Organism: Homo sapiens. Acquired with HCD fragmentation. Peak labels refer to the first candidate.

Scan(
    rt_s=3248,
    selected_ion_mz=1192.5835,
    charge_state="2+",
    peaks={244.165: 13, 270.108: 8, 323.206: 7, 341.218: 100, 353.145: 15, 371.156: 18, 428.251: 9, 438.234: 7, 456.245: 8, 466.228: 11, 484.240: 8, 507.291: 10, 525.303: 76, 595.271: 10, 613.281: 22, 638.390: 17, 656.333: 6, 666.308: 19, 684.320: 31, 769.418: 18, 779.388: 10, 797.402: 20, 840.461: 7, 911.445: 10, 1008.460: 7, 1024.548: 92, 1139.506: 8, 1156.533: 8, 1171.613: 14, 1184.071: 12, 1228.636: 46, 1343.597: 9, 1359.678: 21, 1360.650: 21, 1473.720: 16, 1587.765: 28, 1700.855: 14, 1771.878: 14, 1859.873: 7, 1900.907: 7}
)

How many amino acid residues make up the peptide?
It contains 23 residues.

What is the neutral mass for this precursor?
Subtract 1.00728 from the m/z and multiply the result by 2: 2383.152 Da.

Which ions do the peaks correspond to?
244.17 y2
341.22 y3
428.25 y4
525.30 y5
638.39 y6
840.46 y8
1024.55 y10
1171.61 y11
1228.64 y12
1359.68 y13
1473.72 y14
1587.77 y15
1700.86 y16
1771.88 y17
270.11 b3
371.16 b4
484.24 b5
613.28 b6
684.32 b7
797.40 b8
911.45 b9
1156.53 b11
1859.87 b18
323.21 y3-H2O
507.29 y5-H2O
353.15 b4-H2O
466.23 b5-H2O
595.27 b6-H2O
666.31 b7-H2O
779.39 b8-H2O
1008.46 b10-NH3
1139.51 b11-NH3
1343.60 b13-NH3
456.25 a5
1184.07 prec-NH3++

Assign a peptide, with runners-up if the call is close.
PDGTLEALNNMGFPSAMLPSPPK, probability 99%